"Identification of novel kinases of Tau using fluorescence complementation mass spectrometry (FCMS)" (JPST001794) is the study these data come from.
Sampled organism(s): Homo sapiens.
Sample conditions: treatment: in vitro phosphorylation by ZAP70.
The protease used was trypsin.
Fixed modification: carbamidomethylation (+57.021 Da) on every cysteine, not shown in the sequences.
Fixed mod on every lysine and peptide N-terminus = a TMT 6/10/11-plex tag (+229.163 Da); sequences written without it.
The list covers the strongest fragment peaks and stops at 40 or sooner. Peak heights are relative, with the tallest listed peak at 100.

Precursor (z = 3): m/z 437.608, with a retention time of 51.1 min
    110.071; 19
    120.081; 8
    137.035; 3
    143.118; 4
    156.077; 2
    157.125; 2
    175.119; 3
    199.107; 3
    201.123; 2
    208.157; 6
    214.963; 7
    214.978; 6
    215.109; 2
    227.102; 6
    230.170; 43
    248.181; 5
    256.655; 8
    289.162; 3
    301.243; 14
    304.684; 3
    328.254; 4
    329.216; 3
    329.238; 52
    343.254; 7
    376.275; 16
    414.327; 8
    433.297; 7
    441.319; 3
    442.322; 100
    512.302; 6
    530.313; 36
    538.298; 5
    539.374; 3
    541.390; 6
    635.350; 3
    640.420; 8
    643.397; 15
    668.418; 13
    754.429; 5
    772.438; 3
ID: VLPELN(-nh3)GK
Est. probability: 75%
What each peak is:
    110.071; 19 (?)
    120.081; 8 (?)
    137.035; 3 (?)
    143.118; 4 (?)
    156.077; 2 (?)
    157.125; 2 (?)
    175.119; 3 (?)
    199.107; 3 (int PE-CO)
    201.123; 2 (?)
    208.157; 6 (?)
    214.963; 7 (?)
    214.978; 6 (?)
    215.109; 2 (?)
    227.102; 6 (int PE)
    230.170; 43 (whole tag)
    248.181; 5 (?)
    256.655; 8 (?)
    289.162; 3 (?)
    301.243; 14 (a1)
    304.684; 3 (?)
    328.254; 4 (?)
    329.216; 3 (?)
    329.238; 52 (b1)
    343.254; 7 (?)
    376.275; 16 (y1)
    414.327; 8 (a2)
    433.297; 7 (y2)
    441.319; 3 (?)
    442.322; 100 (b2)
    512.302; 6 (y3-H2O)
    530.313; 36 (y3)
    538.298; 5 (?)
    539.374; 3 (b3)
    541.390; 6 (?)
    635.350; 3 (?)
    640.420; 8 (a4)
    643.397; 15 (y4)
    668.418; 13 (b4)
    754.429; 5 (y5-H2O)
    772.438; 3 (y5)